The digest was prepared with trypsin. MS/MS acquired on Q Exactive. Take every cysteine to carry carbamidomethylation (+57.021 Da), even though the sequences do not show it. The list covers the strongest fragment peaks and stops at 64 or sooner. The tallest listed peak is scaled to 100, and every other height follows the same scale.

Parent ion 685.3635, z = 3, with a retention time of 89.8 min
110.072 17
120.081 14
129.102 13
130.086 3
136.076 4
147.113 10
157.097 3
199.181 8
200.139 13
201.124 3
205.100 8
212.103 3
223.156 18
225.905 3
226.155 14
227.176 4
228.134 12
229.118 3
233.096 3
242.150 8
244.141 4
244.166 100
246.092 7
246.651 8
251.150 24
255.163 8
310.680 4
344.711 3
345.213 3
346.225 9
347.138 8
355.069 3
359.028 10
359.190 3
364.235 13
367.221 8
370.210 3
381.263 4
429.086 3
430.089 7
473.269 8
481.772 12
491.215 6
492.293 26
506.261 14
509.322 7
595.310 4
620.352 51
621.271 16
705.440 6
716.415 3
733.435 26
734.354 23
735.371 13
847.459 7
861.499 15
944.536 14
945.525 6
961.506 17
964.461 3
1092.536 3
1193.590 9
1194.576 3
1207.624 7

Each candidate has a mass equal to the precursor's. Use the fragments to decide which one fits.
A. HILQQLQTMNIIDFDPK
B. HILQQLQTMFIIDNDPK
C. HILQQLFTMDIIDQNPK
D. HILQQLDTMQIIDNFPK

A. Matching b and y ions: 19 for A, 16 for B, 10 for C and 10 for D.

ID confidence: confident, 99%
Assigned peaks:
147.113: y1 +K
244.166: y2 +P
359.190: y3 +D
506.261: y4 +F
847.459: y7 +IID
961.506: y8 +N
1092.536: y9 +M
1193.590: y10 +T
251.150: b2 +HI
364.235: b3 +L
492.293: b4 +Q
246.651: b4++
620.352: b5 +Q
310.680: b5++
733.435: b6 +L
367.221: b6++
861.499: b7 +Q
481.772: b8++ +T
1207.624: b10 +MN
129.102: y1-H2O
130.086: y1-NH3
226.155: y2-H2O
346.225: b3-H2O
716.415: b6-NH3
944.536: b8-H2O
945.525: b8-NH3
595.310: b10-H2O++
223.156: a2
705.440: a6
199.181: int(IL-CO)
200.139: int(NI-CO)
201.124: int(ID-CO)
205.100: int(TM-CO)
227.176: int(IL)
228.134: int(NI)
229.118: int(ID)
233.096: int(TM)
242.150: int(LQ)
246.092: int(MN)
347.138: int(TMN)
370.210: int(LQQ)
491.215: int(IDFD)
110.072: imm. H
120.081: imm. F